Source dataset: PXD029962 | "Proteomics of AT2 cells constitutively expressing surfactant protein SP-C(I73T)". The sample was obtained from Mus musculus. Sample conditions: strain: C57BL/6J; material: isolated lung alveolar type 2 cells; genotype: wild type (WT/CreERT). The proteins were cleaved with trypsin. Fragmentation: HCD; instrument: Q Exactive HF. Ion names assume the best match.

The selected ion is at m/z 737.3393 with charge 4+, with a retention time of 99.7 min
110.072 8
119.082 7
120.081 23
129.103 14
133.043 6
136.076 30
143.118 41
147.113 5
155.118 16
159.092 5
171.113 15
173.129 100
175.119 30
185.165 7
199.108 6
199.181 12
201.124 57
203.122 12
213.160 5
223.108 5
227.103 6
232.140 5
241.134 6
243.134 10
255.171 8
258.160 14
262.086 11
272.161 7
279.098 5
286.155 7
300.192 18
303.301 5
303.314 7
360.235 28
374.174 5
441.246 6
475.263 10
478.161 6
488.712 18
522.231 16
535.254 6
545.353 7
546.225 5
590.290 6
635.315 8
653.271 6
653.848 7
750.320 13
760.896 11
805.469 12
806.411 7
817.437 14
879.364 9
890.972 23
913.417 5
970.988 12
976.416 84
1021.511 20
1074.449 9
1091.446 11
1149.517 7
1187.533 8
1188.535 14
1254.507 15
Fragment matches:
y1 175.119
y2 232.140
y3 360.235
y4 475.263
y4(3+) 159.092
y5 590.290
y6 750.320
y7 879.364
y8 976.416
y8(2+) 488.712
y9 1091.446
y9(2+) 546.225
y10 1254.507
b2 201.124
b3 300.192
a2 173.129
internal GL-CO 143.118
internal GL 171.113
internal LV-CO 185.165
internal PE-CO 199.108
internal LV 213.160
internal PE 227.103
internal YD 279.098
internal PSEHA 522.231
internal PSEHAI 635.315
immonium H 110.072
immonium C(cam) 133.043
immonium Y 136.076
Proposed peptide: SLVMPSEHAILDNDGLYDPEC(cam)DDKGR
Match probability: 0.90
Modifications: carbamidomethylation on C21; Elemental formula: C123H192N34O46S2; Matched intensity: 62%; Backbone bonds with an ion: 12 of 25; Organism: Mus musculus; Neutral mass: 2945.328 Da; Residues whose order the peaks leave open: S1-L2, M4-L16